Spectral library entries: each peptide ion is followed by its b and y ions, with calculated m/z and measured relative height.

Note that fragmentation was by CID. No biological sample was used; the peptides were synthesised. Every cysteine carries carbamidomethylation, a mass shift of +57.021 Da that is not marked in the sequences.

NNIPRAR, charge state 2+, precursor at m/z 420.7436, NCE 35
{175.119, 271} (y1)
{229.093, 837} (b2)
{246.156, 86} (y2)
{250.159, 176} (y4^2)
{298.169, 83} (b5^2)
{306.701, 237} (y5^2)
{342.177, 689} (b3)
{363.722, 250} (y6^2)
{402.257, 282} (y3)
{439.230, 198} (b4)
{499.310, 1000} (y4)
{595.331, 255} (b5)
{612.394, 109} (y5)
{666.368, 223} (b6)
{726.437, 14} (y6)

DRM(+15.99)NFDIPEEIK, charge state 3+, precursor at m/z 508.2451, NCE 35
{147.113, 2} (y1)
{195.123, 1} (y3^2)
{210.089, 1} (b3^2)
{259.645, 1} (y4^2)
{260.197, 27} (y2)
{267.110, 4} (b4^2)
{272.135, 4} (b2)
{308.171, 3} (y5^2)
{389.239, 15} (y3)
{419.171, 6} (b3)
{454.700, 23} (b7^2)
{495.761, 18} (y8^2)
{518.282, 40} (y4)
{533.214, 52} (b4)
{552.782, 1} (y9^2)
{567.748, 3} (b9^2)
{615.335, 1000} (y5)
{626.300, 3} (y10^2)
{632.269, 24} (b10^2)
{680.282, 45} (b5)
{704.350, 1} (y11^2)
{728.419, 104} (y6)
{795.309, 177} (b6)
{843.446, 174} (y7)
{908.393, 151} (b7)
{990.514, 1} (y8)
{1104.557, 1} (y9)
{1263.531, 1} (b10)

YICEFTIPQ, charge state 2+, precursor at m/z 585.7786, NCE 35
{244.129, 677} (y2)
{277.155, 15} (b2)
{357.213, 235} (y3)
{458.261, 139} (y4)
{566.228, 266} (b4)
{605.329, 69} (y5)
{713.296, 146} (b5)
{734.372, 16} (y6)
{814.344, 269} (b6)
{894.403, 6} (y7)
{927.428, 1000} (b7)
{1007.487, 2} (y8)
{1024.481, 3} (b8)